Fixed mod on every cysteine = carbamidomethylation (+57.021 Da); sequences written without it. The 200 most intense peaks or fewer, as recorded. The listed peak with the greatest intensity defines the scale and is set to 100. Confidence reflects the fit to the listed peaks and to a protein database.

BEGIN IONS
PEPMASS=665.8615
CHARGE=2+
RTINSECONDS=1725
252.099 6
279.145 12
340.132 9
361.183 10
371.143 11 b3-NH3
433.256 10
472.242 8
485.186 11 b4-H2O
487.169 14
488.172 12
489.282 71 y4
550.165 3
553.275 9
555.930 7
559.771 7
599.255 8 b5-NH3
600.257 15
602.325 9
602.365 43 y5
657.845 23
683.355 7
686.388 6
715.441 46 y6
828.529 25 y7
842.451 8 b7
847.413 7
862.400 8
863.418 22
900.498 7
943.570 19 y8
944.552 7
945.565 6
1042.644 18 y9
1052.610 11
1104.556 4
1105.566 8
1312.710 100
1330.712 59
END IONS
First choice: QCVDLLLGKER (near certain)
PTMs: only the fixed ones
Error: +0.7 ppm
Intensity explained: 39%
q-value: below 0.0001
Protein match: NADH-quinone oxidoreductase subunit D (nuoD, Q57DU8)
Species: Brucella abortus
Measured neutral mass: 1329.708 Da
Order not shown by the fragments: Q1-C2, G8-R11

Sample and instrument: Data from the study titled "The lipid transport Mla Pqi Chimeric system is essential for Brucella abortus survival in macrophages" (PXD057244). Sample source (organism): Brucella abortus. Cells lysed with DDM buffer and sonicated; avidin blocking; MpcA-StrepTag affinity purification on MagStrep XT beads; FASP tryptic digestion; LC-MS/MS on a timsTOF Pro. Conditions of this sample: material: cell lysate; extract: Strep-tag affinity pull-down of MpcA (MagStrep XT beads). Protein cleavage by trypsin. Source instrument: timsTOF Pro.